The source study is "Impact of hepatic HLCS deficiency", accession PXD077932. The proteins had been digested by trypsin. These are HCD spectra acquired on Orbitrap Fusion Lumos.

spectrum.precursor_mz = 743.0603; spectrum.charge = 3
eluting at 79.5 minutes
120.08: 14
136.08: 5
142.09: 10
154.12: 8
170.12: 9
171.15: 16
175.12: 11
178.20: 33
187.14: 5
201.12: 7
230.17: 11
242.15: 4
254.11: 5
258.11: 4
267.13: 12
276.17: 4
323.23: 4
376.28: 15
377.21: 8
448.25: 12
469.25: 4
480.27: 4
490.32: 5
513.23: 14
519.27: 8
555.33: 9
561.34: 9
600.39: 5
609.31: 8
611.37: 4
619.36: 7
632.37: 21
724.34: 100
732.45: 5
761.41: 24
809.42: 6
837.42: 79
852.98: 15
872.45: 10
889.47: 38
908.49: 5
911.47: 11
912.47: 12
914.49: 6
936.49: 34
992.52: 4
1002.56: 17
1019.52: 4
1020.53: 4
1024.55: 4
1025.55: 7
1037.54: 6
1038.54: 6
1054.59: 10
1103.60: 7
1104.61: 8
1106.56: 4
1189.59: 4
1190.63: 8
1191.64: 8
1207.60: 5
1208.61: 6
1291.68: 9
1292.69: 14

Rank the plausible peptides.
(+229.16)-SYEDLVTSTLQEALATTR 99%

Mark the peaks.
b4: 724.34
b5: 837.42
y8: 889.47
b6: 936.49
y7: 761.41
y6: 632.37
y9: 1002.56
y4: 448.25
y1: 175.12
whole tag: 230.17
y8-NH3: 872.45
y5: 561.34
y12: 1291.68
b3: 609.31
y10 13C: 1104.61
y11 13C: 1191.64
y11: 1190.63
y3: 377.21
y10: 1103.60
internal VT: 201.12
a5: 809.42
b7 13C: 1038.54
b7: 1037.54
b9-H2O 13C: 1208.61
a6: 908.49
Y immonium: 136.08
b9-H2O: 1207.60
internal LQ: 242.15
b7-H2O 13C: 1020.53
y2: 276.17
b7-H2O: 1019.52
b8-H2O: 1106.56
internal QE: 258.11
b2: 480.27

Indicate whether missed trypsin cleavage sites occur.
None present.

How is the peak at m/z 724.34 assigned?
m/z 724.34 represents b4, namely the first 4 residues (SYED), charge 1+.